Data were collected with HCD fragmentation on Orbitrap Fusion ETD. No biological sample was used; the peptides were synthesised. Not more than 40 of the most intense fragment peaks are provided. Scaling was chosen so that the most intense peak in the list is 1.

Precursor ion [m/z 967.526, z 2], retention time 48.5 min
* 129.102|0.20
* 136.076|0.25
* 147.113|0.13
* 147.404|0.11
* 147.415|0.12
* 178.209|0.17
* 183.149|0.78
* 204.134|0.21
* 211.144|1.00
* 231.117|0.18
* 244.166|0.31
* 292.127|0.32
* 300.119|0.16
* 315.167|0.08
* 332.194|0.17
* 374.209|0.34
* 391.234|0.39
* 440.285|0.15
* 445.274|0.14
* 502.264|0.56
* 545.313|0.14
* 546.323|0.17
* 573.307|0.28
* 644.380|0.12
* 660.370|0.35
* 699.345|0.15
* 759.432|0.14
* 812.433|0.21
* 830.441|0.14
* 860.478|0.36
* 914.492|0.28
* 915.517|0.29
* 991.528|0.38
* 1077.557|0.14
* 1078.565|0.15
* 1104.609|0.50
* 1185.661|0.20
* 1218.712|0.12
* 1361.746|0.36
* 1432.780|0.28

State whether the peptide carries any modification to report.
No, nothing to report.

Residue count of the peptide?
Length: 18 residues.

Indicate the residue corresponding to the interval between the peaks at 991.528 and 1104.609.
The separation is 113.081, consistent with leucine or isoleucine (L/I) at residue mass 113.084.

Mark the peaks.
147.113,y_1 +K
204.134,y_2 +G
332.194,y_3 +Q
445.274,y_4 +L
546.323,y_5 +T
660.370,y_6 +N
759.432,y_7 +V
860.478,y_8 +T
991.528,y_9 +M
1104.609,y_10 +L
1361.746,y_13 +GSI
1432.780,y_14 +A
211.144,b_2 +PL
374.209,b_3 +Y
502.264,b_4 +Q
573.307,b_5 +A
830.441,b_8 +GSI
129.102,y_1-H2O
315.167,y_3-NH3
699.345,b_7-H2O
812.433,b_8-H2O
183.149,a_2
545.313,a_5
292.127,internal-YQ
136.076,imm(Y)

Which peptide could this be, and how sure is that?
#1 PLYQAGSILMTVNTLQGK, 99%

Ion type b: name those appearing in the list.
b2, b3, b4, b5 and b8.

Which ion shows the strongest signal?
For m/z 211.144, the assignment is b_2: the first 2 residues (PL), charge 1+.

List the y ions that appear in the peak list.
y1, y2, y3, y4, y5, y6, y7, y8, y9, y10, y13 and y14.

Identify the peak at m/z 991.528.
The peak at m/z 991.528 is assigned to y_9, which represents the last 9 residues (MTVNTLQGK), charge 1+.